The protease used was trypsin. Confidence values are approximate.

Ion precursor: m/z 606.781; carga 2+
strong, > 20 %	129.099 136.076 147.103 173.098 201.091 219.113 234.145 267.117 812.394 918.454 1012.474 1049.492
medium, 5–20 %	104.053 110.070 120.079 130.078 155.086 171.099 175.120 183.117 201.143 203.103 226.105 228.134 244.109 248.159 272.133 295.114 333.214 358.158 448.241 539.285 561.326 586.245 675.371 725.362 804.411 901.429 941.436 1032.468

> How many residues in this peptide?
10 residues in total.

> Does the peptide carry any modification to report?
No, none.

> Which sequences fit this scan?
YMNENLDVSK
Assignment confidence: confident, 99%

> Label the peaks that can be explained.
104.053: imm M, 136.076: imm Y, 228.134: internal NL, 234.145: y2, 267.117: a2, 295.114: b2, 333.214: y3, 448.241: y4, 561.326: y5, 675.371: y6, 804.411: y7, 901.429: y8-NH3, 918.454: y8, 1032.468: y9-NH3, 1049.492: y9

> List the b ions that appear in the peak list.
b2.

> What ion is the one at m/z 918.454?
m/z 918.454 is due to y8, that is, the last 8 residues (NENLDVSK), charge 1+.

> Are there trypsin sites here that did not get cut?
No missed sites.

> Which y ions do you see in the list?
y2, y3, y4, y5, y6, y7, y8 and y9.